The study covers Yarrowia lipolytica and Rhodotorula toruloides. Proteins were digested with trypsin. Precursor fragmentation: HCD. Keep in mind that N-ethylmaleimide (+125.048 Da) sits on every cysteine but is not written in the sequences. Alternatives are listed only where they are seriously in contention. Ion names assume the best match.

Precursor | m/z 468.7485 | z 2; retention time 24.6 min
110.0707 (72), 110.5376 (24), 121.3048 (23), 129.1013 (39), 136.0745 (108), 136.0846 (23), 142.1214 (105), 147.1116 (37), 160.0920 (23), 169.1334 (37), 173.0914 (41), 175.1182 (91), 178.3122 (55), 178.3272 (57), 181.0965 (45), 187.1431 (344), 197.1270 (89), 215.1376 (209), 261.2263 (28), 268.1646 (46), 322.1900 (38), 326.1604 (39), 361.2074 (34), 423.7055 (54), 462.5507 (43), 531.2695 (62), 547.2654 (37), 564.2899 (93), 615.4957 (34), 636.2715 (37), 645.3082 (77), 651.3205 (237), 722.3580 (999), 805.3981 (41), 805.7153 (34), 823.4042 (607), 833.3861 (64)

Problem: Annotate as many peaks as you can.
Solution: 175.1182 [y1]; 322.1900 [y2]; 564.2899 [y4]; 651.3205 [y5]; 326.1604 [y5^2]; 722.3580 [y6]; 823.4042 [y7]; 215.1376 [b2]; 547.2654 [y4-17]; 805.3981 [y7-18]; 197.1270 [b2-18]; 268.1646 [b3-18]; 187.1431 [a2]; 173.0914 [int TA]

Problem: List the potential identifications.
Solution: ITASNQFR
Chance of being right: 99%
Runners-up: none

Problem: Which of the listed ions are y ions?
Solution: y1, y2, y4, y5, y6 and y7.